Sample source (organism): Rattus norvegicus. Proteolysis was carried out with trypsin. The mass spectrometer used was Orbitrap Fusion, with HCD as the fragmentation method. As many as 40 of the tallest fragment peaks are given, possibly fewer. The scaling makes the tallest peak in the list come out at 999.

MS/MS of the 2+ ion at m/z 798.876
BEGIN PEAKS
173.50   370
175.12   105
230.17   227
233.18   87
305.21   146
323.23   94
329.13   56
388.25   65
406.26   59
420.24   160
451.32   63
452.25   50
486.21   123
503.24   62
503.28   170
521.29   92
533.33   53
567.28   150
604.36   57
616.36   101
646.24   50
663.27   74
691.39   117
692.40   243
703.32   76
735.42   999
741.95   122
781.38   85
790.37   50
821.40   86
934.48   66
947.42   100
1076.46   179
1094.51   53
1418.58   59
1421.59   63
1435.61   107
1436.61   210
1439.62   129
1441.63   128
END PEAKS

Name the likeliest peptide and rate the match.
(tmtpro)-TDENGLC(cam)PAC(cam)R
Confidence in the match: 99%
Competing matches: nothing close

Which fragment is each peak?
mz,ion
1076.46,y9+
503.28,b2-H2O+
305.21,cleaved tag
486.21,y4-NH3+
175.12,y1+
947.42,y8+
521.29,b2+
821.40,b5+
663.27,y5+
934.48,b6+
503.24,y4+
406.26,b1+
329.13,internal-C(cam)PA
1094.51,b7+
790.37,precursor-NH3++
646.24,y5-NH3+